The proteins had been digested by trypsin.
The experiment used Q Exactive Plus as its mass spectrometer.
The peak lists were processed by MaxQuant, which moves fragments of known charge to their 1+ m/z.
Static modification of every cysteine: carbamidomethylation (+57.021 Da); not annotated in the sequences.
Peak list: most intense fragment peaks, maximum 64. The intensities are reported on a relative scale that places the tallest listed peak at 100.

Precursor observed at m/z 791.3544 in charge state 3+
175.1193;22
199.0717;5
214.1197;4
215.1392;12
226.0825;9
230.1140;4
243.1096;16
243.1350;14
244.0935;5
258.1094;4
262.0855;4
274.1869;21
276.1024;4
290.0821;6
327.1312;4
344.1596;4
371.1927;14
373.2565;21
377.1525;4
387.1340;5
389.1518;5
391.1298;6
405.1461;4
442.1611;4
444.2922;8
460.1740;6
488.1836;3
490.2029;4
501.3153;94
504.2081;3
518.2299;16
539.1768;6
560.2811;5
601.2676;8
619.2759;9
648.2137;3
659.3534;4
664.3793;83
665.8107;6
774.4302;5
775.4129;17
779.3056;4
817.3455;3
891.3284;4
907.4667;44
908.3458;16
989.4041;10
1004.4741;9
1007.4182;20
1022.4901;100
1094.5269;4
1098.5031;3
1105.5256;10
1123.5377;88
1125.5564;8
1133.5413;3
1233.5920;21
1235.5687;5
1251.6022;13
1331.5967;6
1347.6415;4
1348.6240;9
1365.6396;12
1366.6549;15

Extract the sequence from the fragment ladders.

The precursor at m/z 791.3544 with charge 3+ has a neutral mass of 2371.041 Da.

From a start of water plus a proton (19.018), the y ions read from the C-terminal end:
y1 175.1193: +156.1015 = R
y2 274.1869: +99.0676 = V
y3 373.2565: +99.0696 = V
y4 444.2922: +71.0357 = A
y5 501.3153: +57.0231 = G
y6 664.3793: +163.0640 = Y
y8 907.4667: +243.0874 = tentatively D + Q, or E + N, or G + W, order unknown
y9 1022.4901: +115.0234 = D
y10 1123.5377: +101.0476 = T
y11 1251.6022: +128.0645 = Q
y12 1365.6396: +114.0374 = N
Last y ion to whole peptide (MH+): 1006.41 = a gap that this step does not resolve

b series, read from the N-terminus, beginning at a proton (1.007):
b2 243.1350: +242.1277 = tentatively E + L/I, or K + N, order unknown
b3 371.1927: +128.0577 = Q
b4 518.2299: +147.0372 = M(+15.99)
b5 619.2759: +101.0460 = T
b6 779.3056: +160.0297 = C(+57.02)
b7 908.3458: +129.0402 = E
b8 1007.4182: +99.0724 = V

These steps get as far as <gap 242.1277>QM(ox)TCEVNQTD<gap 243.0874>YGAVVR, leaving the gaps open.

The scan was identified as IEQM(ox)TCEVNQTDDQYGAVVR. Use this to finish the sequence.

242.1277 = IE (calculated 242.127)
243.0874 = DQ (calculated 243.086)
Calculated mass 2371.042 Da; observed 2371.041 Da.

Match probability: 99%
Assigned peaks:
1022.4901,y9
501.3153,y5
1123.5377,y10
664.3793,y6
907.4667,y8
175.1193,y1
274.1869,y2
373.2565,y3
1233.5920,y11-18
1007.4182,b8
775.4129,y7-17
243.1096,int. NQ
518.2299,b4
908.3458,b7
1366.6549,y12 iso1
371.1927,b3
243.1350,b2
1251.6022,y11
1365.6396,y12
215.1392,a2
989.4041,b8-18
1105.5256,y10-18
1348.6240,y12-17
619.2759,b5
1004.4741,y9-18
444.2922,y4
601.2676,b5-18
290.0821,int. CE
391.1298,int. TCE
244.0935,int. DQ
389.1518,int. CEV
387.1340,int. EQM(ox)-18
214.1197,int. VN
779.3056,b6
258.1094,int. EQ
405.1461,int. EQM(ox)
262.0855,int. TC
230.1140,int. QT
344.1596,int. NQT
276.1024,int. QM(ox)
377.1525,int. QM(ox)T
1347.6415,y12-18
891.3284,b7-17